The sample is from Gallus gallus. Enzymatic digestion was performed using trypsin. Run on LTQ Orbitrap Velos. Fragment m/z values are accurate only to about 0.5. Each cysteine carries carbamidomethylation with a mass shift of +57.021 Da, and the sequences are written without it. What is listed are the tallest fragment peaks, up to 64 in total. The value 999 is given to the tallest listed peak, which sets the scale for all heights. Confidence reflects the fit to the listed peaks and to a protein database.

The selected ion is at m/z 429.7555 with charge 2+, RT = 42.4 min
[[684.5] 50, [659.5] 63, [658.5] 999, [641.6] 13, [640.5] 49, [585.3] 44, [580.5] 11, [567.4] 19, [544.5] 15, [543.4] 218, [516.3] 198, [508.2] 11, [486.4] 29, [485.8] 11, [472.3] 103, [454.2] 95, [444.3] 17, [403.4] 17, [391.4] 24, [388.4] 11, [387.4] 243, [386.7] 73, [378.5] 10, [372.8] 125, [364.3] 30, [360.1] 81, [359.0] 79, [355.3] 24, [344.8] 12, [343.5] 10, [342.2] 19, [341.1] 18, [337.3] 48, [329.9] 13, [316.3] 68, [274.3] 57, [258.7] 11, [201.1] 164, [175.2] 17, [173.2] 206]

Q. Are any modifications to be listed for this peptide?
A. No modifications to list.

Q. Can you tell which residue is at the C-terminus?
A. R, arginine.

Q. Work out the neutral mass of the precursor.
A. Taking the proton mass 1.00728 off the m/z and then multiplying by 2 gives 857.496 Da.

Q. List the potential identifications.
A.
  SLDGVLVR | 0.99

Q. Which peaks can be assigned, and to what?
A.
658.5	y6
387.4	y3
543.4	y5
173.2	a2
201.1	b2
472.3	b5
454.2	b5-H2O
316.3	b3
659.5	y6 M+1
274.3	y2
684.5	b7
640.5	y6-H2O
585.3	b6
486.4	y4
355.3	b4-H2O
544.5	y5 M+1
641.6	y6-H2O M+1
388.4	y3 M+1

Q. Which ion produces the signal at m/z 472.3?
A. That peak, m/z 472.3, is b5: the first 5 residues (SLDGV), charge 1+.